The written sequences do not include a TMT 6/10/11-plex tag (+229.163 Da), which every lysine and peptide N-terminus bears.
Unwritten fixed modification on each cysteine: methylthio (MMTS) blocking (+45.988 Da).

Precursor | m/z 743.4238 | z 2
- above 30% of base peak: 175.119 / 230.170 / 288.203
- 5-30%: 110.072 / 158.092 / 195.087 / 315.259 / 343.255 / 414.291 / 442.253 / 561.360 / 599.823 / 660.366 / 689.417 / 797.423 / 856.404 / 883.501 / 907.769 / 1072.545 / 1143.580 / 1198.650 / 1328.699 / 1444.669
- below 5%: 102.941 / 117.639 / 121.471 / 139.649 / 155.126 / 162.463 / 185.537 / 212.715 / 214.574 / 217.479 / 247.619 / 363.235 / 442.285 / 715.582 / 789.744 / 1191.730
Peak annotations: y1 at 175.119 | y2 at 288.203 | y6 at 660.366 | y7 at 797.423 | y9 at 1072.545 | y10 at 1143.580 | b1 at 343.255 | b2 at 414.291 | b3 at 561.360 | b4 at 689.417 | b6 at 883.501 | b6^2+ at 442.253 | b9 at 1198.650 | b9^2+ at 599.823 | y1-NH3 at 158.092 | a1 at 315.259 | internal HG at 195.087 | immonium H at 110.072 | cleaved tag at 230.170
Sequence: IAFQHGVTDLR [99%]
Mods: only the fixed ones | Calculated monoisotopic mass: 1484.8303 Da | Error: +1.9 ppm | Share of listed intensity explained: 79% | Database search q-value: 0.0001 | Taxon: Oryctolagus cuniculus

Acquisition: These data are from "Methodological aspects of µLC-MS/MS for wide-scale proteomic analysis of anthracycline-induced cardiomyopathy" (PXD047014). Sampled organism(s): Oryctolagus cuniculus. Sample details: strain: New Zealand White; material: left ventricular myocardium; tmt channels: daunorubicin-treated and saline control, 3 animals each. Enzyme: trypsin. Tandem mass spectra were obtained on Q Exactive by means of HCD fragmentation.